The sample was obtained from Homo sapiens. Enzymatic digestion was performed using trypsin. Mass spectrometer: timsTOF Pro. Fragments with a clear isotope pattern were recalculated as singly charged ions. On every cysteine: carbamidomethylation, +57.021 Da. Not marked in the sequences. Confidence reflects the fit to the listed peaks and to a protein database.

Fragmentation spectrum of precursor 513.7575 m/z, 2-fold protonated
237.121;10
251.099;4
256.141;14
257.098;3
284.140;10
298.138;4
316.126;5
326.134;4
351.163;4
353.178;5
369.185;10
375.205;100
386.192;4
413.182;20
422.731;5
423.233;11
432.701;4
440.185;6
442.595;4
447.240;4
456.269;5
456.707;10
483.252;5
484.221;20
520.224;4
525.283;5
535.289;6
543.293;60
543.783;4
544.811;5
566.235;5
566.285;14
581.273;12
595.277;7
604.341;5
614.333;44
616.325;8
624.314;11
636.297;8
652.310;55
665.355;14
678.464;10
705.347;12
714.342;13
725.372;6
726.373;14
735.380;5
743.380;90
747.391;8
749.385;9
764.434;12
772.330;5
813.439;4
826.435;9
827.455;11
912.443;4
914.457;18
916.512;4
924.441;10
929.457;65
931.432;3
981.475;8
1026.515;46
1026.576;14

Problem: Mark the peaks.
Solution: y3 +PMK (375.205), y5 +PA (543.293), y6 +A (614.333), y7 +E (743.380), y8 +W (929.457), b2 +PW (284.140), b3 +E (413.182), b4 +A (484.221), b5 +P (581.273), b6 +A (652.310), y7-H2O (725.372), a6 (624.314), p (1026.515), internal EAP (298.138)

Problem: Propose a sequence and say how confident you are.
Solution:
- PWEAPAPMK (0.99)